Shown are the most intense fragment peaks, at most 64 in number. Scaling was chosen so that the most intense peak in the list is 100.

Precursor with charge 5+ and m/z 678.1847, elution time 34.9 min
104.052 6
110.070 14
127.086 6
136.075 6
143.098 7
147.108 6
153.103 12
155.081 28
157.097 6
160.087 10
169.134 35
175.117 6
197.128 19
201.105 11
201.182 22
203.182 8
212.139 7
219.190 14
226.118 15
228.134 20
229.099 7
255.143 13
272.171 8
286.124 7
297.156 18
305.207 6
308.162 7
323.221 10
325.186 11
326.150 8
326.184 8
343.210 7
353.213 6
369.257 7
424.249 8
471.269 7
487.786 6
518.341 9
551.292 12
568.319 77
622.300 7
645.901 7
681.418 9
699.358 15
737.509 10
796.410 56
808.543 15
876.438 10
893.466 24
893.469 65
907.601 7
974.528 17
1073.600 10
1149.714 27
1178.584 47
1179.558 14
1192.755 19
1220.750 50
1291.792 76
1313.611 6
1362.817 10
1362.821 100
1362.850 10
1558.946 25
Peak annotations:
immonium M 104.052
PG-CO internal 127.086
PG internal 155.081
VG internal 157.097
PV-CO internal 169.134
y1+ 175.117
PV internal 197.128
MP-CO internal 201.105
QP internal 226.118
VQ internal 228.134
MP internal 229.099
y2-NH3+ 255.143
y2+ 272.171
PQA internal 297.156
VQP internal 325.186
MPP internal 326.150
y3-NH3+ 326.184
y3+ 343.210
b1++ 369.257
y4+ 471.269
b4++ 518.341
y5-NH3+ 551.292
y5+ 568.319
PPMPQA internal 622.300
y6+ 699.358
b1+ 737.509
y7+ 796.410
b2+ 808.543
y8-NH3+ 876.438
y8+ 893.466
b3+ 907.601
b6+ 1149.714
y11+ 1178.584
a7+ 1192.755
b7+ 1220.750
b8+ 1291.792
b9+ 1362.821
b11+ 1558.946
Proposed peptide: [iTRAQ8plex]-K[iTRAQ8plex]AVQGGAAAPVVGAVQPVPGMPPMPQAPR
Reliability: 99%
Close rivals: none close
Intensity explained: 73%; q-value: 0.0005; Source protein: U1 small nuclear ribonucleoprotein A (Snrpa, Q62189); Protein positions: 129-157; Taxon: Mus musculus

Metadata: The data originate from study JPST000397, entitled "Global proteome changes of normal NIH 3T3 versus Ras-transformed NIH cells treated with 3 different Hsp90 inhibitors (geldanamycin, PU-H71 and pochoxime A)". Organism of origin: Mus musculus. Sample conditions: material: cultured fibroblast cells; time: 24 h treatment; medium: DMEM with 10% fetal bovine serum; mixed in run: normal NIH-3T3 and Ras-transformed NIH-3T3 cells treated with vehicle (DMSO), geldanamycin, PU-H71 or pochoxime A. The protease used was trypsin. The peptides were measured on TripleTOF 5600.